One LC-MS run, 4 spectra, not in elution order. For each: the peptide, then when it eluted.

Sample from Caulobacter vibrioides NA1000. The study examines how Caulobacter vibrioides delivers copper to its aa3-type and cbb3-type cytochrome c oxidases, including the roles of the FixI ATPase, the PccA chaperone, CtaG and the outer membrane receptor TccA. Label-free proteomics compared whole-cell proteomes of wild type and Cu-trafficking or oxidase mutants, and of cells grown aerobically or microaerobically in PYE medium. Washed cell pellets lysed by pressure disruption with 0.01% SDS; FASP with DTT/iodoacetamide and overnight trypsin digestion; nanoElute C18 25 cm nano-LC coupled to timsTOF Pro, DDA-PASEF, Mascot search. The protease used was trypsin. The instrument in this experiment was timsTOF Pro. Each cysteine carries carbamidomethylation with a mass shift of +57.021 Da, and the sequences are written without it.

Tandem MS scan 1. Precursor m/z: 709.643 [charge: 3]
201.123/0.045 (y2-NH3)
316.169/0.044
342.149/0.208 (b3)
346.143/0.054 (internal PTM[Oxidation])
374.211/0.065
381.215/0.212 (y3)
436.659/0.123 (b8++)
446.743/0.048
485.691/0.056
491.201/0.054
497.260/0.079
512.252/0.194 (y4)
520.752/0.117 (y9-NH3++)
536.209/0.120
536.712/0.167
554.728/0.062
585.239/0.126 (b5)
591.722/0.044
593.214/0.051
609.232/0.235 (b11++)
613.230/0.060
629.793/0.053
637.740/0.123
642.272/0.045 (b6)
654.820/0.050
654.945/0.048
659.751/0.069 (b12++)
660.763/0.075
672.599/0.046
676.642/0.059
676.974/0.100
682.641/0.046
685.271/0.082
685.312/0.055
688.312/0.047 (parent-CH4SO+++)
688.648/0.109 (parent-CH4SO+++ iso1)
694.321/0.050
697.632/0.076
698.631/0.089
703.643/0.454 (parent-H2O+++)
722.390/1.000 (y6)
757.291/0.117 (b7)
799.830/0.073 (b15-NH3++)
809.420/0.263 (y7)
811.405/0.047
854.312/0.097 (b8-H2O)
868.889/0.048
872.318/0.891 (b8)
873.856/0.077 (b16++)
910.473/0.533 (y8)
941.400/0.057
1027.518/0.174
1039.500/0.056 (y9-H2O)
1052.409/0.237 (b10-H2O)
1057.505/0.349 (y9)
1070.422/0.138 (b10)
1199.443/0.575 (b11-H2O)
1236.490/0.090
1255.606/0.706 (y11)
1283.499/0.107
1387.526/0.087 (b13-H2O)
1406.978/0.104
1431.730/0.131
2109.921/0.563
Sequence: FGHNEGDDPTM[Oxidation]TSPLMYAK
Assignment confidence: 0.99
RT: 30.8 min

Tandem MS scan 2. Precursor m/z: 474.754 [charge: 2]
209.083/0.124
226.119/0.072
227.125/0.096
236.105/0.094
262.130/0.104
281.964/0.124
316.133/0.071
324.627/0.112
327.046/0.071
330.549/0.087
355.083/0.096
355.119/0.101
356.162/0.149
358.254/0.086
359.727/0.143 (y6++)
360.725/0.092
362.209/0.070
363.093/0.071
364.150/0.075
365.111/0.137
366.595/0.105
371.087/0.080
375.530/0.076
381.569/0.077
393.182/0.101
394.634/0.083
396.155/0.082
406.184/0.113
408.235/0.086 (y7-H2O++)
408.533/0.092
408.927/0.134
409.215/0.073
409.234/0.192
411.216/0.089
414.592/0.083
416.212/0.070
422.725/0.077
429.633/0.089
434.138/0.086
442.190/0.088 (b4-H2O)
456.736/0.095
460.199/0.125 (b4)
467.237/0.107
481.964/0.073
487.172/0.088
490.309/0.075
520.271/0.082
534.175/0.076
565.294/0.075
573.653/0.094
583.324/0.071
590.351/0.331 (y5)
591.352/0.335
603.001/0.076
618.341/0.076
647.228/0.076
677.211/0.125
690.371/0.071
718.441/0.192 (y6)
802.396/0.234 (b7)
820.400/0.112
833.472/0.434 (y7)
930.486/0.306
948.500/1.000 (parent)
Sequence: DDKTKVDK
Assignment confidence: 0.99
RT: 3.9 min

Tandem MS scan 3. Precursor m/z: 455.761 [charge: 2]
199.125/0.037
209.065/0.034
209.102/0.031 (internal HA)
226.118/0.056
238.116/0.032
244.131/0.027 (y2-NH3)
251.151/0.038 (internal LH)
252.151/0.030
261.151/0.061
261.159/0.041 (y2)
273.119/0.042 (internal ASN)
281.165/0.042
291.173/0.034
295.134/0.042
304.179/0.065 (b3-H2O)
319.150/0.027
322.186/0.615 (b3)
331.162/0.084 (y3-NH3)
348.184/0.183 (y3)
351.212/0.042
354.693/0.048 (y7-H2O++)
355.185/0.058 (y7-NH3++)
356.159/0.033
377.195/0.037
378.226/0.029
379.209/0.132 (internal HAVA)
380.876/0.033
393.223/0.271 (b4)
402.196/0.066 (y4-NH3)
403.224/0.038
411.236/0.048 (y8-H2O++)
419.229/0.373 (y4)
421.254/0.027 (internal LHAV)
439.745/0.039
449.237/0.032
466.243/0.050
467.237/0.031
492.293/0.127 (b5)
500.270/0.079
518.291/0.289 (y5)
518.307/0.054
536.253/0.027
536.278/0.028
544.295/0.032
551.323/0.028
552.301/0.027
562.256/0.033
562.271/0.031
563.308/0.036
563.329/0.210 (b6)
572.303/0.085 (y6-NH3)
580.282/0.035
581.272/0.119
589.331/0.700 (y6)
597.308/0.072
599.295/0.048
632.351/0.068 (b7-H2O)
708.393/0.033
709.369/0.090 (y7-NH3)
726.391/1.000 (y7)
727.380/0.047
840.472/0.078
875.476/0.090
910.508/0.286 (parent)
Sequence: ALHAVASNK
Assignment confidence: 0.99
RT: 11.9 min

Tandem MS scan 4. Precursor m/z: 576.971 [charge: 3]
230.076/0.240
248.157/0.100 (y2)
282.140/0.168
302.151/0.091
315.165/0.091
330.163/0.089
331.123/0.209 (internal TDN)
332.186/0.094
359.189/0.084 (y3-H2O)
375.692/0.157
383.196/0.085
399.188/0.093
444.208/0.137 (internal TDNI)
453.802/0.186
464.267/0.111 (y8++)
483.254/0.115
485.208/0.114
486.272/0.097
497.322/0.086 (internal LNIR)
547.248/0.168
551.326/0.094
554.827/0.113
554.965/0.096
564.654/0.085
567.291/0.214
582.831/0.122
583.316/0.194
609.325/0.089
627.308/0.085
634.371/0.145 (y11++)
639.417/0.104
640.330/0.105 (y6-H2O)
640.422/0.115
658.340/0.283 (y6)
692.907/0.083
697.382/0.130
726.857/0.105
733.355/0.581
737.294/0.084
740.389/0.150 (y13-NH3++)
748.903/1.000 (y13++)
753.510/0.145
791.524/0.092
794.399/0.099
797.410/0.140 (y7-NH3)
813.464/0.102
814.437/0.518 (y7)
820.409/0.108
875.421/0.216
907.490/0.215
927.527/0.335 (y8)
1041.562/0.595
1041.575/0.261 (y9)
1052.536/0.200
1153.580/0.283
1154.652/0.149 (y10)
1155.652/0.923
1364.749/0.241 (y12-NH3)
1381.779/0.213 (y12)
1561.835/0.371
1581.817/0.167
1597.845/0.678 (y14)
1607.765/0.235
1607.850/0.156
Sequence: MTDNILNIRPPSETK
Assignment confidence: 0.99
RT: 35.0 min